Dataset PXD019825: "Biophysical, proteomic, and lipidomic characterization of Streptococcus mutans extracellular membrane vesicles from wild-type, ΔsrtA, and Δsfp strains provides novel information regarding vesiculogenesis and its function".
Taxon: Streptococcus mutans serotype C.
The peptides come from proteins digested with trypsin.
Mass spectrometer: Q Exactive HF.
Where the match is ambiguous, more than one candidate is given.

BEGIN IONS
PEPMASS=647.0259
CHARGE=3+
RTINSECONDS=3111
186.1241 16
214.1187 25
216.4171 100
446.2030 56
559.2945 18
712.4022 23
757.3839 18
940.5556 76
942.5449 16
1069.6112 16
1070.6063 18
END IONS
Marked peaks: internal PGYQ 446.2030; b5 559.2945; b7 757.3839; y8 940.5556; y9 1069.6112; y9+i 1070.6063
Interpretation: IPGYQPTIEPNNLQVKK (0.90)
Mods: none | Molecular formula: C88H143N23O26 | Theoretical neutral mass: 1938.0575 Da | Cleavages seen: 4 of 16 | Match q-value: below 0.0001 | From protein: Acetolactate synthase (IGS65_006660, A0AAX1K113) | Position in protein: 186-202 | Organism: Streptococcus mutans